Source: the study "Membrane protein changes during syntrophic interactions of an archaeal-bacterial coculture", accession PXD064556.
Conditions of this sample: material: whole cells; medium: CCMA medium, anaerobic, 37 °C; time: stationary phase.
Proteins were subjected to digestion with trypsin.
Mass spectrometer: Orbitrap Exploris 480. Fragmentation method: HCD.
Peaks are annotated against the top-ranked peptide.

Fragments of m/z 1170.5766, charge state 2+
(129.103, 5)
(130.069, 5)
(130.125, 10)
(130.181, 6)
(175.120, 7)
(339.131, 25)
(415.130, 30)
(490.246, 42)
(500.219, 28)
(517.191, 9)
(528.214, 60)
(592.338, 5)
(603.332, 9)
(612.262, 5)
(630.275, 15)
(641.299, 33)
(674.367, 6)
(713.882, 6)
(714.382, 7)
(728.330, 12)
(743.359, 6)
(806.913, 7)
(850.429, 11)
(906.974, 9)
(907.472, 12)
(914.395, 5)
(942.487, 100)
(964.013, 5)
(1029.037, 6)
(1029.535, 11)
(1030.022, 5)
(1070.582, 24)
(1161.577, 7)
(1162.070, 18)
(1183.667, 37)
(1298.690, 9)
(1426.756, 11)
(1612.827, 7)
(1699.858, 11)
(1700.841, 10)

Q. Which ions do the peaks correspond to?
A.
mz,ion
175.120,y1 +R
490.246,y4 +PMS
603.332,y5 +L
674.367,y6 +A
942.487,y9 +PGN
1070.582,y10 +K
1183.667,y11 +I
592.338,y11++
1298.690,y12 +D
1426.756,y14 +GA
713.882,y14++
1612.827,y16 +GE
806.913,y16++
1699.858,y17 +S
850.429,y17++
906.974,y18++ +L
1029.037,y20++ +MI
415.130,b4
528.214,b5 +I
641.299,b6 +L
728.330,b7 +S
914.395,b9 +GE
500.219,a5
1161.577,parent-H2O++
1162.070,parent-NH3++
714.382,y14++ M+1
907.472,y18++ M+1
1029.535,y20++ M+1

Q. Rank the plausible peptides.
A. (-17.03)-QGDMILSGEGADIKPGNALPMSR (prob. 99%)